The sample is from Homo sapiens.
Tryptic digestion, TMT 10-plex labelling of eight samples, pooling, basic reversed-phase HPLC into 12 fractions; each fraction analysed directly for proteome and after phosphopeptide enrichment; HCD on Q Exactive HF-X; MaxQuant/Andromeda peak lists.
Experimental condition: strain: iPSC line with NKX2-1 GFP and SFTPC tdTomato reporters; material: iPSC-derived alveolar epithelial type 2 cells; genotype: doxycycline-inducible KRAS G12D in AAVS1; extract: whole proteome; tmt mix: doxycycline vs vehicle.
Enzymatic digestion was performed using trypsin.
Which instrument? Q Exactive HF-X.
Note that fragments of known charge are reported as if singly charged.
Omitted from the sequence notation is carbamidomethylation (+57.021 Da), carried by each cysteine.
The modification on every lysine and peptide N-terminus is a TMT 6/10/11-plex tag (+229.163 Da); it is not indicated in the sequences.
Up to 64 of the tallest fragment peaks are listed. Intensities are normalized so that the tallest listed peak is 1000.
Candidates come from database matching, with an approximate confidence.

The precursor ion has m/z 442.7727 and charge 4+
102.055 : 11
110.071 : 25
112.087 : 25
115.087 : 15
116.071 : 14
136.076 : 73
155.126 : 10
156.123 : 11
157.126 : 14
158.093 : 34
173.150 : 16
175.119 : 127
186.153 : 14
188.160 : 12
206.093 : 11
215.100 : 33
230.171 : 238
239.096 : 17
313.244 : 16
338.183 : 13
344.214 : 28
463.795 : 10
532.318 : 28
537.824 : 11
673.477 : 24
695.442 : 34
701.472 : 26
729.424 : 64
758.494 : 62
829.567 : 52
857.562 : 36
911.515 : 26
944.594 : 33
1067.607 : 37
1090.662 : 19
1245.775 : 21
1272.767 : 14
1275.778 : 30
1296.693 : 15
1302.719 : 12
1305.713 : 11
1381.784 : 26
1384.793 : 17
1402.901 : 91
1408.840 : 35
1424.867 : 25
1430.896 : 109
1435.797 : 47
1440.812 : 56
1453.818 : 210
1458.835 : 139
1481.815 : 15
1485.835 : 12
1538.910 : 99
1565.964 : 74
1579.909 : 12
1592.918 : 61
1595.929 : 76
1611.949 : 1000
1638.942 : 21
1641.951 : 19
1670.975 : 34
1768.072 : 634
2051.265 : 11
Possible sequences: {"NKGVSEKYR": "99%"}
PTMs: only the fixed ones
Elemental formula: C70[13C]12H137N18[15N]3O21
Precursor error: +0.3 ppm
Share of listed intensity explained: 42%
Bond coverage: 8 of 8
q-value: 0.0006
Protein: Vacuolar protein sorting-associated protein 45 (VPS45, Q9NRW7)
Residues: 412-420
Protein's organism: Homo sapiens
Measured neutral mass: 1767.062 Da
Residues whose order the peaks leave open: none
Peak annotations: 102.06 immonium E, 112.09 immonium R-NH3, 136.08 immonium Y, 158.09 y1-NH3, 175.12 y1, 230.17 tag ion, 338.18 y2, 344.21 b1, 463.80 b5-H2O++, 673.48 a2, 695.44 y3, 701.47 b2, 758.49 b3, 829.57 a4, 857.56 b4, 911.52 y5, 944.59 b5, 1067.61 y7, 1402.90 a7, 1424.87 y8, 1430.90 b7, 1768.07 p